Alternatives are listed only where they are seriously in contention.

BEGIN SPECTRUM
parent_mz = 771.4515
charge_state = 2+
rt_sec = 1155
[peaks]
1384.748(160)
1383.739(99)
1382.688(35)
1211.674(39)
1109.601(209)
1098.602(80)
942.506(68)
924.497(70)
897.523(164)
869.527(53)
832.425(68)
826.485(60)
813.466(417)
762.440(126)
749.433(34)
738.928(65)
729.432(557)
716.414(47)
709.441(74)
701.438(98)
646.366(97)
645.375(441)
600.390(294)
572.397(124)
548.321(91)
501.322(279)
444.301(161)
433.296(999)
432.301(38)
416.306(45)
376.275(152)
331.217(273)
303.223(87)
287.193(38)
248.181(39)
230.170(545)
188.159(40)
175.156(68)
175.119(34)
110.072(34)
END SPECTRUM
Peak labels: 230.170 [tag ion], 303.223 [a1+], 331.217 [b1+], 376.275 [y1+], 416.306 [a2+], 433.296 [y2+], 444.301 [b2+], 501.322 [b3+], 548.321 [y3+], 572.397 [a4+], 600.390 [b4+], 645.375 [y4+], 701.438 [a5+], 716.414 [y5+], 729.432 [b5+], 762.440 [parent-H2O++], 813.466 [y6+], 826.485 [b6+], 869.527 [a7+], 897.523 [b7+], 924.497 [y7-H2O+], 942.506 [y7+], 1098.602 [y9+], 1109.601 [b9+], 1211.674 [y10+]
Peptide: [TMT6plex]-TLGVEPAPDGK[TMT6plex]
Posterior probability: 0.99
Modifications: a TMT 6/10/11-plex tag on the N-terminus and a TMT 6/10/11-plex tag on K11; Molecular formula: C63[13C]8H118N14[15N]2O21; Share of listed intensity explained: 86%; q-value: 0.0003; Protein match: Large ribosomal subunit protein eL28 (RCJMB04_34p20, Q5F346); Location: 48-58; Taxon: Gallus gallus; Order not shown by the fragments: none

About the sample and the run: The sample originates from Gallus gallus. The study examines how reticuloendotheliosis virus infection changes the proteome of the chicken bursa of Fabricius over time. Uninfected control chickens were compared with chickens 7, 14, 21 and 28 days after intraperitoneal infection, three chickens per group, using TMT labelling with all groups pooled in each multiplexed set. Experimental condition: strain: specific-pathogen-free chicken; material: bursa of Fabricius; fraction: 8. The protease here was trypsin. Run on Q Exactive Plus, fragmented with HCD.